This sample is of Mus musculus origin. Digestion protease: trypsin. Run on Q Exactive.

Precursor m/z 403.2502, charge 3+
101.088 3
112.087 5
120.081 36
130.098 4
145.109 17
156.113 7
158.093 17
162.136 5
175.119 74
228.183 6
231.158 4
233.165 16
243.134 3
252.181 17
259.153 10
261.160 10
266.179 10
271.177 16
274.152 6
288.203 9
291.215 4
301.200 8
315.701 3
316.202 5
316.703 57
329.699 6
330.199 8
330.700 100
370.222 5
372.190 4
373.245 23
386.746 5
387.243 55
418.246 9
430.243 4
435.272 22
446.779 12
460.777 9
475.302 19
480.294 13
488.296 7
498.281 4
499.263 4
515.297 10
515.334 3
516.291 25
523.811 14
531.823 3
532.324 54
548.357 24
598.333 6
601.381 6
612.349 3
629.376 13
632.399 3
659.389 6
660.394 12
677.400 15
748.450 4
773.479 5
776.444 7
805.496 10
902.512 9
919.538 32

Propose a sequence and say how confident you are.
[iTRAQ4plex]-NK[iTRAQ4plex]EIFLR
Confidence in the match: 0.99

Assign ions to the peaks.
112.087 → imm. R-NH3
120.081 → imm. F
145.109 → tag ion
158.093 → y1-NH3
175.119 → y1
231.158 → a1
233.165 → internal IF-CO
243.134 → internal EI
259.153 → b1
261.160 → internal IF
266.179 → b2²⁺
271.177 → y2-NH3
288.203 → y2
330.199 → y5-H2O²⁺
330.700 → b3²⁺
387.243 → b4²⁺
418.246 → y3-NH3
435.272 → y3
460.777 → b5²⁺
475.302 → y6²⁺
515.334 → internal K[iTRAQ4plex]EI
548.357 → y4
632.399 → a3
659.389 → y5-H2O
660.394 → b3
677.400 → y5
773.479 → b4

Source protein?
Heat shock protein HSP 90-alpha (Hsp90aa1, P07901), residues 40 to 46 (other genes whose proteins hold it: 2).

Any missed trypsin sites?
Yes: after K2 (1 in all).

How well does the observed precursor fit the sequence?
Theory gives m/z 403.2516; the error is then -3.4 ppm.